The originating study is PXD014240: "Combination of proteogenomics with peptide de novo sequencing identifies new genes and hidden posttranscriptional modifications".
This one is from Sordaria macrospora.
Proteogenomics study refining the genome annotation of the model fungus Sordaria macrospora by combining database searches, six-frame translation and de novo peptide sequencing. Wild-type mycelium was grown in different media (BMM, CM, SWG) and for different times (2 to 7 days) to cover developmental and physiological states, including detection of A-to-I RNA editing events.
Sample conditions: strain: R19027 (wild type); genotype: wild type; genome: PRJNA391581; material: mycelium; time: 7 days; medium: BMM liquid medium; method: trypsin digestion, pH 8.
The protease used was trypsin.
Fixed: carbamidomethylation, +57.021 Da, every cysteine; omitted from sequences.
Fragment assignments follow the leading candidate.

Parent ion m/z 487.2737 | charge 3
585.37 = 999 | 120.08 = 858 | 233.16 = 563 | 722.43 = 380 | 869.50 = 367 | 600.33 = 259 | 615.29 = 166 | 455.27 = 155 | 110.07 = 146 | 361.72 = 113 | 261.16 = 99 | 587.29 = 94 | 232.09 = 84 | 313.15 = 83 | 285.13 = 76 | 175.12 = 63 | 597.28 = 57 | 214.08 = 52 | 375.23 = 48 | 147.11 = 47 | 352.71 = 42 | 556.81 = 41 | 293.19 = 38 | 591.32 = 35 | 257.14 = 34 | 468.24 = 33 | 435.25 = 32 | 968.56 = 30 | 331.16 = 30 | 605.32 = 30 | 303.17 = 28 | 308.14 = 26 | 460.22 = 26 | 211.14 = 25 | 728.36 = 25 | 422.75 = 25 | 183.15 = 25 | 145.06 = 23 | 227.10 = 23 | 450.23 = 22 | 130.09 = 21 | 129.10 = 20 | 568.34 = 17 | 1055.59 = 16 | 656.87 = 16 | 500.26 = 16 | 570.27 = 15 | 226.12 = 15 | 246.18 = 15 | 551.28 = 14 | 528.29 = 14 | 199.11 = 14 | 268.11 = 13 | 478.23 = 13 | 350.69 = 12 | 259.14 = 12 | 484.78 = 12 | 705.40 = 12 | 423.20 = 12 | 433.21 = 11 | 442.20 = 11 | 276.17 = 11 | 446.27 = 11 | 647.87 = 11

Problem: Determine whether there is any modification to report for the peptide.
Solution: Nope.

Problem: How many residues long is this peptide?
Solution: Residue count: 13.

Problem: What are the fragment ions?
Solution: y1 = 175.12 | y2 = 276.17 | y3 = 375.23 | y5 = 585.37 | y5^2 = 293.19 | y6 = 722.43 | y6^2 = 361.72 | y7 = 869.50 | y7^2 = 435.25 | y8 = 968.56 | y9 = 1055.59 | y10^2 = 556.81 | y11^2 = 600.33 | y12^2 = 656.87 | b2 = 261.16 | y2-NH3 = 259.14 | y5-NH3 = 568.34 | y6-NH3 = 705.40 | y6-H2O^2 = 352.71 | y12-H2O^2 = 647.87 | a2 = 233.16 | internal SG = 145.06 | internal PI-CO = 183.15 | internal PI = 211.14 | internal SGS-H2O = 214.08 | internal SGS = 232.09 | internal SGSV = 331.16 | imm(H) = 110.07 | imm(F) = 120.08

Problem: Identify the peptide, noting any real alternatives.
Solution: FLSGSVFHPIVTR, 99%